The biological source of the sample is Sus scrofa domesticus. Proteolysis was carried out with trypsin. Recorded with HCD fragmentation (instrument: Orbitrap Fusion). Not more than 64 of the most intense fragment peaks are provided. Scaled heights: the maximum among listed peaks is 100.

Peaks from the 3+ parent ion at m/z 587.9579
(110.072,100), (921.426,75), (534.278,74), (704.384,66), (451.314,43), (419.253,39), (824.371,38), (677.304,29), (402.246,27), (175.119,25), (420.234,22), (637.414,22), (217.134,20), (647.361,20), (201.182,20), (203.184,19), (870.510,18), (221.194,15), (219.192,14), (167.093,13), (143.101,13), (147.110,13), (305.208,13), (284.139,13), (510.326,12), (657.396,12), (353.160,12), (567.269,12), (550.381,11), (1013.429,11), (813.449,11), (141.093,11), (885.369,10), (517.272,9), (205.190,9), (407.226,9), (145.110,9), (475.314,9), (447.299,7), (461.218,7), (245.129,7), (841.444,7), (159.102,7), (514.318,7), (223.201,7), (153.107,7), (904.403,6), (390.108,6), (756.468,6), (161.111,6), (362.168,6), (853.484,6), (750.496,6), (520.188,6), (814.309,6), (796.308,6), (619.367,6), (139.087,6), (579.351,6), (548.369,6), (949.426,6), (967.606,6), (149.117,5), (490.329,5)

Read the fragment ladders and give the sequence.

Neutral precursor mass: 1760.852 Da, from m/z 587.9579 at charge 3+.

We read the y series from the C-terminus, starting from water plus a proton (19.018):
y1 175.119: +156.101 = R
y3 402.246: +227.127 = a gap that could be A + R, or L/I + N, or Q + V
y4 517.272: +115.026 = D
y5 677.304: +160.032 = C(+57.02)
y6 824.371: +147.067 = F
y7 921.426: +97.055 = P
Mass difference, last y ion to MH+: 840.43 = an open gap

b fragments, read from the N-terminus, starting with one proton (1.007):
b1 419.253: +418.246 = N with the terminal +304.21
b2 534.278: +115.025 = D
b3 647.361: +113.083 = L/I
b4 704.384: +57.023 = G
b5 841.444: +137.060 = H

Combined: (itraq8)-NDLGHPFC(cam)D<227.127>R. These steps give only the mass of each gap. Each L may be isoleucine.

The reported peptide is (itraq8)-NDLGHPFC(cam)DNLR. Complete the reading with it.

227.127: NL, 227.127 by calculation
Whole peptide: calculated 1760.857 Da, measured 1760.852.

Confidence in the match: confident
Peak annotations:
ion	m/z
y1	175.119
y3	402.246
y4	517.272
y5	677.304
y6	824.371
y7	921.426
y7^2+	461.218
b1	419.253
b2	534.278
b3	647.361
b4	704.384
b5	841.444
y7-NH3	904.403
a3	619.367
a5	813.449
int. PF-CO	217.134
int. PF	245.129
int. C(cam)DN	390.108
int. PFC(cam)D	520.188
immonium H	110.072